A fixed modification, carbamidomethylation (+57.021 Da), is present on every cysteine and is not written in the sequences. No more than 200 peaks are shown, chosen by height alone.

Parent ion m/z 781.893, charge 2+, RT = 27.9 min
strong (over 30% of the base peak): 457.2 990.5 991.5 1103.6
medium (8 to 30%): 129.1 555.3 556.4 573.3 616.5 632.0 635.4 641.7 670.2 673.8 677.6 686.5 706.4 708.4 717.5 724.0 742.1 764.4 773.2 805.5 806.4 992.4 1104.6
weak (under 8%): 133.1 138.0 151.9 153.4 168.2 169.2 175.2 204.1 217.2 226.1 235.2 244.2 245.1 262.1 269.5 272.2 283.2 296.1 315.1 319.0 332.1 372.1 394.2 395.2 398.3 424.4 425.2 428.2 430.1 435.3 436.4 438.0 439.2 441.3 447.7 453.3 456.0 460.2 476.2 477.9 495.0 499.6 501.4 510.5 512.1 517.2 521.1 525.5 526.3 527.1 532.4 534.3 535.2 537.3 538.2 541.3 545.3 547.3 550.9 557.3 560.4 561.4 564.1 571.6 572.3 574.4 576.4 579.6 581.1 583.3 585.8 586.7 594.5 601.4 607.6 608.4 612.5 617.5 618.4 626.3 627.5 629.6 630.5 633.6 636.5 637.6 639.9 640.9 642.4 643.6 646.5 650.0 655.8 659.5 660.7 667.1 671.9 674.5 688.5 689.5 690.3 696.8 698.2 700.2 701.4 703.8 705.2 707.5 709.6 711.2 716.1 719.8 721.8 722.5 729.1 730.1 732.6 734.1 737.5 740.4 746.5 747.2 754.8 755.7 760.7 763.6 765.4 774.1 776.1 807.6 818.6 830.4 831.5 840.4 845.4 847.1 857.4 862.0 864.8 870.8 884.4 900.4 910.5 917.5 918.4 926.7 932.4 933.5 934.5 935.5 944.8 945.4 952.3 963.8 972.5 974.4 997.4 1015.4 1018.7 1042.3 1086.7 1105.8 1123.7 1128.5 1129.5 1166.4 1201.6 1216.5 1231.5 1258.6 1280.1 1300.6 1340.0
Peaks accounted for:
175.2 y1+
534.3 y5+
635.4 y6+
706.4 y7+
805.5 y8+
933.5 y9+
990.5 y10+
1103.6 y11+
616.5 y12++
673.8 y13++
717.5 y14++
217.2 b2+
460.2 b4+
573.3 b5+
244.2 y2-H2O+
972.5 y10-H2O+
708.4 y14-H2O++
555.3 b5-H2O+
740.4 b7-H2O+
910.5 b9-H2O+
545.3 a5+
773.2 precursor-H2O++
574.4 b5+ M+1
636.5 y6+ M+1
707.5 y7+ M+1
806.4 y8+ M+1
934.5 y9+ M+1
991.5 y10+ M+1
1104.6 y11+ M+1
Ranking: {"ESDKLGQVATSNASR": "almost certain"}
Monoisotopic mass: 1561.7696 Da
Explained intensity: 32%
Cleavages seen: 11 of 14
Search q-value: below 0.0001
Precursor neutral mass: 1561.771 Da
Residues whose order the peaks leave open: S11-S14

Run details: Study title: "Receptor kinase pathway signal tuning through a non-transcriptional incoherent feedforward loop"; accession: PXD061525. Species: Arabidopsis thaliana. The study asks how CLE45 peptide signalling through the receptor kinase BAM3 regulates its downstream effector MAKR5 in Arabidopsis vascular development. MAKR5-GFP was immunoprecipitated from wild-type or bam3-2 backgrounds after mock or CLE45 treatment in three experiments (roots, seedlings, VISUAL-assay cotyledons). Interactors and MAKR5 phosphorylation were analysed by LC-MS/MS. The sample: treatment: CLE45 peptide; material: roots; dose: 20 nM; time: 3 h treatment; extract: anti-GFP immunoprecipitate, gel lane 15-250 kDa. Digestion: trypsin. The peptides were measured on Orbitrap Fusion. Fragment m/z values are accurate only to about 0.5.